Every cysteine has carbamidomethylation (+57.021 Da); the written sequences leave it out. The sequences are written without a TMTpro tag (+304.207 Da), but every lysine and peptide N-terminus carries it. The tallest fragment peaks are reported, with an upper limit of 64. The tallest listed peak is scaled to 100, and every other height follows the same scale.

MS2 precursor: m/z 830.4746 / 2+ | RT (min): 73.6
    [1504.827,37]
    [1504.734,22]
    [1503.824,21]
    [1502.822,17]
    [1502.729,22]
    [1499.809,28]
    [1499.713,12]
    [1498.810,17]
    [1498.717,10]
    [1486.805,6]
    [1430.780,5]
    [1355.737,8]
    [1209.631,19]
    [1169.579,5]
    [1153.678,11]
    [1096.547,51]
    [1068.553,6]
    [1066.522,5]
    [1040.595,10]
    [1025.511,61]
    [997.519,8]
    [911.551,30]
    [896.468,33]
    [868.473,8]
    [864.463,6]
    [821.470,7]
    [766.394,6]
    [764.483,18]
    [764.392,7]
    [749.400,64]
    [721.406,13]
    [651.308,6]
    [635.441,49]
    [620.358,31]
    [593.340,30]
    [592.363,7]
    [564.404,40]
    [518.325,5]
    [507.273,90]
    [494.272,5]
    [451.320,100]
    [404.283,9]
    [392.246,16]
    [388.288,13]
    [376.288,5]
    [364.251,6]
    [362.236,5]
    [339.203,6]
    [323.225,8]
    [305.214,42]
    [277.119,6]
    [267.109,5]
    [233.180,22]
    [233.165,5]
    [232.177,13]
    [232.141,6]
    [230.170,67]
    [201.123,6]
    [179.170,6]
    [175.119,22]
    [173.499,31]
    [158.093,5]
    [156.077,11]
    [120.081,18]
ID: SDLEFEALK
Estimated confidence: 0.99
Elemental formula: C63[13C]14H124N12[15N]4O23 | Precursor error: -1.8 ppm | Explained intensity: 59% | Bond coverage: 8 of 8 | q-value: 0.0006 | Protein match: WD repeat-containing protein 44 (Wdr44, Q9R037) | Organism: Rattus norvegicus | Residues whose order the peaks leave open: none
Assignments:
    [1504.827,37] none
    [1504.734,22] none
    [1503.824,21] none
    [1502.822,17] none
    [1502.729,22] none
    [1499.809,28] none
    [1499.713,12] none
    [1498.810,17] none
    [1498.717,10] none
    [1486.805,6] none
    [1430.780,5] none
    [1355.737,8] none
    [1209.631,19] b8
    [1169.579,5] none
    [1153.678,11] y7
    [1096.547,51] b7
    [1068.553,6] a7
    [1066.522,5] none
    [1040.595,10] y6
    [1025.511,61] b6
    [997.519,8] a6
    [911.551,30] y5
    [896.468,33] b5
    [868.473,8] a5
    [864.463,6] none
    [821.470,7] precursor-H2O^2
    [766.394,6] none
    [764.483,18] y4
    [764.392,7] none
    [749.400,64] b4
    [721.406,13] a4
    [651.308,6] none
    [635.441,49] y3
    [620.358,31] b3
    [593.340,30] none
    [592.363,7] a3
    [564.404,40] y2
    [518.325,5] none
    [507.273,90] b2
    [494.272,5] none
    [451.320,100] y1
    [404.283,9] none
    [392.246,16] b1
    [388.288,13] none
    [376.288,5] none
    [364.251,6] a1
    [362.236,5] none
    [339.203,6] none
    [323.225,8] none
    [305.214,42] cleaved tag
    [277.119,6] int(EF)
    [267.109,5] none
    [233.180,22] none
    [233.165,5] none
    [232.177,13] none
    [232.141,6] none
    [230.170,67] none
    [201.123,6] none
    [179.170,6] none
    [175.119,22] none
    [173.499,31] none
    [158.093,5] none
    [156.077,11] none
    [120.081,18] imm F

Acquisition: The sample derives from Rattus norvegicus. Whole brain lysed in urea, Lys-C and trypsin digestion, 11-plex or 16-plex TMT labelling, offline basic reversed-phase fractionation, acidic LC-MS/MS on Orbitrap Fusion. Protein cleavage by trypsin. MS2 spectra: HCD, acquired on Orbitrap Fusion.